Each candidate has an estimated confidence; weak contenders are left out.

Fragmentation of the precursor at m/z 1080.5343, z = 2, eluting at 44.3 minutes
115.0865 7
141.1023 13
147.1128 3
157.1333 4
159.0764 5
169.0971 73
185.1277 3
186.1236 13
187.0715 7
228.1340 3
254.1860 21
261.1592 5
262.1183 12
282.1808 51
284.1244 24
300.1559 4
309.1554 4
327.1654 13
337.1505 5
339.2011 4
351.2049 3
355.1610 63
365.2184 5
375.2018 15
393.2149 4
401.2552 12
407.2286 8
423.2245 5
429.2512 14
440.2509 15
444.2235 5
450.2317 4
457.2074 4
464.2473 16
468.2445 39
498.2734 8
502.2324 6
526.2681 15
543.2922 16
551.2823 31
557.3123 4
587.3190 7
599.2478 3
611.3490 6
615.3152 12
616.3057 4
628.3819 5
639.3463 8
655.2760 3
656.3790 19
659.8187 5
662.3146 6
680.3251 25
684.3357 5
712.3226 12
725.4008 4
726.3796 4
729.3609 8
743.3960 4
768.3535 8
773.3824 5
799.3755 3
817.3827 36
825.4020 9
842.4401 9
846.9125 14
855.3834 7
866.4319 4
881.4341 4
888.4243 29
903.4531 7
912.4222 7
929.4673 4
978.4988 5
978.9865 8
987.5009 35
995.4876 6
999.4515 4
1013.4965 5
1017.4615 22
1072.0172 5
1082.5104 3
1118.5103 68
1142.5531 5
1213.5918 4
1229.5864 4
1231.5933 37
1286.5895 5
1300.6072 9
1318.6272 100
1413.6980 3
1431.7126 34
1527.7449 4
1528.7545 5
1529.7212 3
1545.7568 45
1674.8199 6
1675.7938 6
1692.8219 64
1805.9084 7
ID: GEPAIFNLSITEAHESGPYK
Confidence: very strong
Not ruled out: none
Elemental formula: C97H146N24O32; Monoisotopic mass: 2159.0535 Da; Cleavages seen: 17 of 19
Interpreted peaks:
1318.6272 → y12
169.0971 → int PA
1118.5103 → y10
1692.8219 → y15
355.1610 → b4
282.1808 → int PAI
1545.7568 → y14
468.2445 → b5
1231.5933 → y11
817.3827 → y7
987.5009 → y18 2+
1431.7126 → y13
551.2823 → y5
888.4243 → y8
680.3251 → y6
284.1244 → b3
1017.4615 → y9
656.3790 → int PAIFNL
543.2922 → int PAIFN
464.2473 → y4
440.2509 → a5
375.2018 → int IFN
429.2512 → int PAIF
846.9125 → y15 2+
327.1654 → a4
141.1023 → int PA-CO
615.3152 → b6
262.1183 → int FN
842.4401 → b8
1300.6072 → y12-H2O
978.9865 → y18-NH3 2+
729.3609 → b7
407.2286 → y3
1805.9084 → y16
903.4531 → y16 2+
187.0715 → b2
587.3190 → a6
1675.7938 → y15-NH3
662.3146 → y6-H2O
1674.8199 → y15-H2O
261.1592 → int IF
978.4988 → y18-H2O 2+
159.0764 → a2
337.1505 → b4-H2O
773.3824 → y14 2+
1528.7545 → y14-H2O isotope
1072.0172 → precursor-NH3 2+
659.8187 → y12 2+
450.2317 → b5-H2O
929.4673 → b9
1527.7449 → y14-H2O
616.3057 → y11 2+
157.1333 → int AI-CO
999.4515 → y9-H2O
1213.5918 → y11-H2O
1413.6980 → y13-H2O
147.1128 → y1
799.3755 → y7-H2O
185.1277 → int AI
228.1340 → int NL

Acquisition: Fragmentation | HCD. The peptides are synthetic standards.